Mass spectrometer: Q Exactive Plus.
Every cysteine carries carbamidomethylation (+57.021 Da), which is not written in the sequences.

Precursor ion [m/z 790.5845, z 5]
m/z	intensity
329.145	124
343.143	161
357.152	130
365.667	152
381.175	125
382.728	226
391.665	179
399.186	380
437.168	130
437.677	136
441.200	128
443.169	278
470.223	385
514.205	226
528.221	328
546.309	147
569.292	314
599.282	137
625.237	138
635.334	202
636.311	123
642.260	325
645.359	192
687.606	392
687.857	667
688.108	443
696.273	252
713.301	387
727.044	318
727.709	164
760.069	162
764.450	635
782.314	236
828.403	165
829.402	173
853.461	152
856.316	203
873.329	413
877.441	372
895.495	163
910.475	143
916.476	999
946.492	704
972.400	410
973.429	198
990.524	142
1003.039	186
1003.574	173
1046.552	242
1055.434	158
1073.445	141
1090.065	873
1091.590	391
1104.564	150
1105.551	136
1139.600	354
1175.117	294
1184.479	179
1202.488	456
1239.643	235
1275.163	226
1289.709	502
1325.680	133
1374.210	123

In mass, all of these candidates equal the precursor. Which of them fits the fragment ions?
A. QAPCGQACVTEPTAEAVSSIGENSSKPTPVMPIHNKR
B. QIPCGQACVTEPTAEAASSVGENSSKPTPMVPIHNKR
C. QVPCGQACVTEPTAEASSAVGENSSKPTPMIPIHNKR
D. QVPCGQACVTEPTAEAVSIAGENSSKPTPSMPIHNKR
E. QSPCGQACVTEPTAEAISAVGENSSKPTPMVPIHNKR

Candidate A.

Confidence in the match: near certain
Peak assignments: 764.450 -> y6, 382.728 -> y6(2+), 895.495 -> y7, 546.309 -> y9(2+), 1289.709 -> y11, 645.359 -> y11(2+), 853.461 -> y15(2+), 946.492 -> y17(2+), 1003.039 -> y18(2+), 1046.552 -> y19(2+), 1090.065 -> y20(2+), 727.044 -> y20(3+), 1139.600 -> y21(2+), 760.069 -> y21(3+), 1175.117 -> y22(2+), 1239.643 -> y23(2+), 1275.163 -> y24(2+), 1325.680 -> y25(2+), 1374.210 -> y26(2+), 916.476 -> y26(3+), 514.205 -> b5, 642.260 -> b6, 713.301 -> b7, 873.329 -> b8, 972.400 -> b9, 1073.445 -> b10, 1202.488 -> b11, 625.237 -> b6-NH3, 696.273 -> b7-NH3, 1055.434 -> b10-H2O, 1184.479 -> b11-H2O, 399.186 -> int(EPTA), 443.169 -> int(PCGQ), 470.223 -> int(PTAEA), 569.292 -> int(PTAEAV)